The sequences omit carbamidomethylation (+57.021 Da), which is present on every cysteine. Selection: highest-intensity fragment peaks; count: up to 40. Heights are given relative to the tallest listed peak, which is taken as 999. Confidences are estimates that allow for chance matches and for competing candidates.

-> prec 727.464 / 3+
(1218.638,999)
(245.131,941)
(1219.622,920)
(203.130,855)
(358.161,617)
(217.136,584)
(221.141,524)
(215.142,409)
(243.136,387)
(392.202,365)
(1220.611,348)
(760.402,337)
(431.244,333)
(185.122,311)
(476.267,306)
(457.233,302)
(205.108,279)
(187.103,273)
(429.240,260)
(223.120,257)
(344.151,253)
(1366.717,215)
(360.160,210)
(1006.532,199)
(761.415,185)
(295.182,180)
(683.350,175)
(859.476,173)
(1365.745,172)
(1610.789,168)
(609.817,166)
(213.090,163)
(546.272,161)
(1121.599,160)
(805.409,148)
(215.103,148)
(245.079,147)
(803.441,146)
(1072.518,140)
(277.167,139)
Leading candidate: LPLPSFLLLPFQRITRLR - tentative
Assigned peaks: none
Probably co-isolated: IEDVLPFFPDFVTIDHFK [z=3] - 243.136 [b2], 358.161 [b3], 457.233 [b4], 760.402 [y6], 1006.532 [y8]

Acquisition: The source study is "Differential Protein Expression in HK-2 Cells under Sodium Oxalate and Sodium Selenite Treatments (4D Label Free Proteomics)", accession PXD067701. The material is from Homo sapiens. The sample: strain: HK-2; material: cells. For digestion, trypsin was used. Spectra from Q Exactive, fragmentation method HCD.